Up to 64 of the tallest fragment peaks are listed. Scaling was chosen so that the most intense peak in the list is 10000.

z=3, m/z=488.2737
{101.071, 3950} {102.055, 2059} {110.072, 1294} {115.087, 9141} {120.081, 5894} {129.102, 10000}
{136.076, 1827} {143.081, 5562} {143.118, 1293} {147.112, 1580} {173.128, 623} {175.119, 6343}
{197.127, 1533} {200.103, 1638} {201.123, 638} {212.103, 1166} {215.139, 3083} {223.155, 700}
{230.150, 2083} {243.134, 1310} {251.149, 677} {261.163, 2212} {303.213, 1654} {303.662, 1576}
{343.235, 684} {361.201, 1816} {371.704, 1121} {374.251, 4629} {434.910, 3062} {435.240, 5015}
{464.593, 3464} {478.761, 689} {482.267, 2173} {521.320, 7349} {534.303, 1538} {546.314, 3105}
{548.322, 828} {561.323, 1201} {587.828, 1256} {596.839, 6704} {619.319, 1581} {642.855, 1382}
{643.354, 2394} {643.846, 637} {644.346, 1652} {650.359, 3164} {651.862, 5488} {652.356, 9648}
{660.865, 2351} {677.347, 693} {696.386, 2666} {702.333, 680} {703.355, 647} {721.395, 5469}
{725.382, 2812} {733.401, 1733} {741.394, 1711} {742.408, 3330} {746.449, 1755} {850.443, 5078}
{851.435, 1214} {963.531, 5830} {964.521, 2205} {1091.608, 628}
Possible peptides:
1. AAQTKLEAEFAKR - 99%
Modified residues: none
Monoisotopic mass: 1461.7940 Da
Precursor mass error: +3.6 ppm
Intensity explained: 70%
Bonds covered: 12 of 12
Precursor neutral mass: 1461.799 Da
Order not shown by the fragments: none
Annotated peaks: 101.07 [imm. Q], 102.06 [imm. E], 115.09 [a(2)], 120.08 [imm. F], 143.08 [b(2)], 175.12 [y(1)], 200.10 [int AQ], 215.14 [int LE-CO], 230.15 [int TK], 243.13 [int LE], 261.16 [y(4)²⁺], 303.21 [y(2)], 343.24 [int TKL], 361.20 [y(6)²⁺], 371.70 [b(7)²⁺], 374.25 [y(3)], 464.59 [y(12)³⁺], 482.27 [y(8)²⁺], 521.32 [y(4)], 546.31 [y(9)²⁺], 587.83 [y(10)-H2O²⁺], 596.84 [y(10)²⁺], 650.36 [y(5)], 651.86 [y(11)-H2O²⁺], 652.36 [y(11)-NH3²⁺], 660.87 [y(11)²⁺], 696.39 [y(12)²⁺], 721.40 [y(6)], 725.38 [b(7)-NH3], 742.41 [b(7)], 850.44 [y(7)], 963.53 [y(8)], 1091.61 [y(9)]

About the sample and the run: Sample from Burkholderia sp. H5.7(2011). The sample: strain: SRS-46; genome: SAMN08567954; material: cells; treatment: uranyl nitrate; dose: 1000 µM uranium; time: 1 day; medium: 4 M medium with 0.04% yeast extract. The sample was digested using trypsin. The experiment used Q Exactive as its mass spectrometer.